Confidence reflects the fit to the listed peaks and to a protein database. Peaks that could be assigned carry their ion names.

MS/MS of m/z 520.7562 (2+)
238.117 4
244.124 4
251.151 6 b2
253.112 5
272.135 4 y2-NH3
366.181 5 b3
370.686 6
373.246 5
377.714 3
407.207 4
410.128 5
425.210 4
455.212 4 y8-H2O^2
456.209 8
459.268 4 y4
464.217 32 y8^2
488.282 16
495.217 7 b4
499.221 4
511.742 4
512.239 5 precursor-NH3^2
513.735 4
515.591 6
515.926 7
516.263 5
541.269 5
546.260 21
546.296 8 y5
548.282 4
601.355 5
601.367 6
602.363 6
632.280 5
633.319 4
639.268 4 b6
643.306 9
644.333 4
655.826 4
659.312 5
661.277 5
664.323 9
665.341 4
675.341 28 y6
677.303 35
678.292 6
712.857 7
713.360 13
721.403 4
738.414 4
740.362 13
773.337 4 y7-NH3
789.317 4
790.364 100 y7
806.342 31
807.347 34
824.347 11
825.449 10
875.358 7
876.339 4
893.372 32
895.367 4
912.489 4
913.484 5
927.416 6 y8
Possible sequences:
1) LHDESGLNR, probability 99%
Mods: none | Chemical formula: C42H69N15O16 | Calculated mass: 1039.5047 Da | Precursor error: -6.6 ppm | Matched intensity: 34% | Cleavages seen: 6 of 8 | Protein: Septin-2 (SEPTIN2, Q15019) | Taxon: Homo sapiens

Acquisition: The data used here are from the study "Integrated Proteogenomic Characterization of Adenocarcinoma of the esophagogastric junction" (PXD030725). Biological source: Homo sapiens. Sample details: material: esophagogastric junction tissue. Digestion protease: trypsin. Note that the instrument was autoflex.